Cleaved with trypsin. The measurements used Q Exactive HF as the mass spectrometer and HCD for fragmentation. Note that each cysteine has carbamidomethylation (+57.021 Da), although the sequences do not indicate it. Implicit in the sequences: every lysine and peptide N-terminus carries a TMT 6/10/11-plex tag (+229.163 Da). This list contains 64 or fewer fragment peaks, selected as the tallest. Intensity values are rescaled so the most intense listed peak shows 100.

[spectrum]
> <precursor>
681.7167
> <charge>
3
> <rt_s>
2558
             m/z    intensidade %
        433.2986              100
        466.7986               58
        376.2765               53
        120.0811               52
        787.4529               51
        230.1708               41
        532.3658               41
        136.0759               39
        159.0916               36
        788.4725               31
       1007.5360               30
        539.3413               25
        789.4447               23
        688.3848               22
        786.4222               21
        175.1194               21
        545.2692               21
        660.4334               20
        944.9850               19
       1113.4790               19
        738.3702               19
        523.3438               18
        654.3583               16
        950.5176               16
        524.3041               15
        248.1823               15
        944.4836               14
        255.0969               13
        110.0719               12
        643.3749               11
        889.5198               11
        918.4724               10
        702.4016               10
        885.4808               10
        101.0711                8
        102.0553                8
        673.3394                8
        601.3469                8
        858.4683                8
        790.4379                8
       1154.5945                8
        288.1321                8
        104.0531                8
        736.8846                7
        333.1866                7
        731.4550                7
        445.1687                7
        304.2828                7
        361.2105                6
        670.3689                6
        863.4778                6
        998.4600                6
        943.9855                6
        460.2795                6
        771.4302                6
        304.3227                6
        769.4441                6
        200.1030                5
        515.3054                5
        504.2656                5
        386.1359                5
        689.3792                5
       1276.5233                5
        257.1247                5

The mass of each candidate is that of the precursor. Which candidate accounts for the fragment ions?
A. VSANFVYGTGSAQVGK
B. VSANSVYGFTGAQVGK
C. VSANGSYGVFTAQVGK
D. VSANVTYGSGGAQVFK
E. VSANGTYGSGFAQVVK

It is B, VSANSVYGFTGAQVGK.

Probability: 0.99
Ion assignments:
y1: 376.2765
y2: 433.2986
y3: 532.3658
y4: 660.4334
y5: 731.4550
y6: 788.4725
y7: 889.5198
b4: 601.3469
b5: 688.3848
b6: 787.4529
b7: 950.5176
b8: 1007.5360
b9: 1154.5945
b5-H2O: 670.3689
b6-H2O: 769.4441
internal-AQ: 200.1030
internal-GAQ: 257.1247
imm. Q: 101.0711
imm. F: 120.0811
imm. Y: 136.0759
cleaved tag: 230.1708